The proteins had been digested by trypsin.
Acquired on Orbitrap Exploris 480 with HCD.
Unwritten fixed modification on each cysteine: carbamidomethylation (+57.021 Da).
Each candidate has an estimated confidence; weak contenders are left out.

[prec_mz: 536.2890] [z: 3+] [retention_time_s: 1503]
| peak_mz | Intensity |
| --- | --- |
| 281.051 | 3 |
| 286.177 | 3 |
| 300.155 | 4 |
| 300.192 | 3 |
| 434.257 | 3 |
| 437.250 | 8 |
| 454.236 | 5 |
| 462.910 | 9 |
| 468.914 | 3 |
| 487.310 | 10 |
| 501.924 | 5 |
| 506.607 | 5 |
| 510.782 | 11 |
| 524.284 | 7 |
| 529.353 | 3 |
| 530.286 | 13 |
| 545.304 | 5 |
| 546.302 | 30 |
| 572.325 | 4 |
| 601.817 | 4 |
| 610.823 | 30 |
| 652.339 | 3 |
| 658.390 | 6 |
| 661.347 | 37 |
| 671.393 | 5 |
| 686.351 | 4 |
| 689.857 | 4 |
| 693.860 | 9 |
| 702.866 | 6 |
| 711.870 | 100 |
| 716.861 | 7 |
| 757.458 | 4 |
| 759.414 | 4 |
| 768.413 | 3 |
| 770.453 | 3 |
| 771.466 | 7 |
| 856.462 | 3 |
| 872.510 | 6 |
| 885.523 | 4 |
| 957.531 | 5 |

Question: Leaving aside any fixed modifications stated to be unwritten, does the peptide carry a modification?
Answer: No, none to report.

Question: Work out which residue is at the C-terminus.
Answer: Arginine [R].

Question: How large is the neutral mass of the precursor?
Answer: It comes to 1605.845 Da, via (m/z − 1.00728) × 3.

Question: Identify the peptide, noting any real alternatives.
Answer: ALTTEAFGLTDVGRR [very strong, 99%]

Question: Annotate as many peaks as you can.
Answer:
mz,ion
286.18,b3
437.25,y8++
487.31,y4
510.78,y9++
530.29,precursor-H2O+++
546.30,y10++
601.82,y11-H2O++
610.82,y11++
652.34,y12-H2O++
661.35,y12++
702.87,y13-H2O++
711.87,y13++
759.41,y14-H2O++
768.41,y14++
856.46,y8-NH3

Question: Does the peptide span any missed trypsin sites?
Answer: Missed after R14; count 1.

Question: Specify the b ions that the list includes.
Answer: b3.